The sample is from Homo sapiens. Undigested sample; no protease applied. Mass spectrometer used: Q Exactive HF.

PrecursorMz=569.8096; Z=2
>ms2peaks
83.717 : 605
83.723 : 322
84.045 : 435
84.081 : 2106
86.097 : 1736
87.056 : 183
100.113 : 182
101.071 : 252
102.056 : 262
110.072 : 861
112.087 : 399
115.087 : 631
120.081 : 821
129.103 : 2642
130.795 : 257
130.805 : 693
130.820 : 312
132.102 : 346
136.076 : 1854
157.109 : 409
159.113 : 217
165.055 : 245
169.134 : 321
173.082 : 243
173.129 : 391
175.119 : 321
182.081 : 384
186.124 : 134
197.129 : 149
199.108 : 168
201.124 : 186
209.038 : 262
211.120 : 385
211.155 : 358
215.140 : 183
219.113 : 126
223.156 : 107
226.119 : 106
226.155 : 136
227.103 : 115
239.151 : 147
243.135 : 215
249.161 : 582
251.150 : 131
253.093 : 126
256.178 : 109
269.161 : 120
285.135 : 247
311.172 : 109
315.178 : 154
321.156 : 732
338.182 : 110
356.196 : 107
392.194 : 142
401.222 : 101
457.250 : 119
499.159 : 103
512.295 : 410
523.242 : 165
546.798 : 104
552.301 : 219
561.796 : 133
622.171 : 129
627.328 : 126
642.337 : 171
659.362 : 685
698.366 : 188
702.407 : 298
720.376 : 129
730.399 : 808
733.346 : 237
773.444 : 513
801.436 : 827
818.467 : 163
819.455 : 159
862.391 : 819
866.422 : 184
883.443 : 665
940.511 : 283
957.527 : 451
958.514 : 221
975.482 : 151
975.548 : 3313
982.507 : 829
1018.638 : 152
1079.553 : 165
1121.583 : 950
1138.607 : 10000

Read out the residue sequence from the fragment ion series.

The precursor at m/z 569.8096 with charge 2+ has a neutral mass of 1137.605 Da.

With water plus a proton (19.018) as the starting point, the y ladder from the C-terminus reads:
y1 182.081: +163.063 = Y
y2 338.182: +156.101 = R
y? 627.328: +289.146 = residues left unassigned
y? 698.366: +71.038 = A
y? 883.443: +185.077 = perhaps A + N, or G + Q (order unknown)
y? 982.507: +99.064 = V
Beyond the last y ion, up to the whole peptide (MH+): 156.10 = R

The b-ion series, read from the N-terminus, with a start of 1.007 (one proton):
b2 256.178: +255.171 = perhaps R + V (order unknown)
b? 512.295: +256.117 = a mass that would fit Q + Q
b? 659.362: +147.067 = F
b? 730.399: +71.037 = A
b? 801.436: +71.037 = A
b? 957.527: +156.091 = R
Step from the final b ion to the whole peptide (MH+ - H2O): 163.07 = Y

Result: RV<gap 185.077>AFAARY, incomplete where a mass is shown.

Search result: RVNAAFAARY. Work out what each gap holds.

- NA: calculated 185.080, observed 185.077
Peptide mass: 1137.604 Da (calculated).

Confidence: 99%
Annotation: imm. N 87.056, imm. R-NH3 112.087, imm. F 120.081, imm. Y 136.076, y1 182.081, b2-NH3 239.151, b2 256.178, y2-NH3 321.156, y2 338.182, y3-NH3 392.194, b8++ 401.222, b5 512.295, y5 627.328, b6-NH3 642.337, b6 659.362, y6 698.366, a7 702.407, b7 730.399, a8 773.444, b8 801.436, y8-NH3 866.422, y8 883.443, b9-NH3 940.511, b9 957.527, y9 982.507, p 1138.607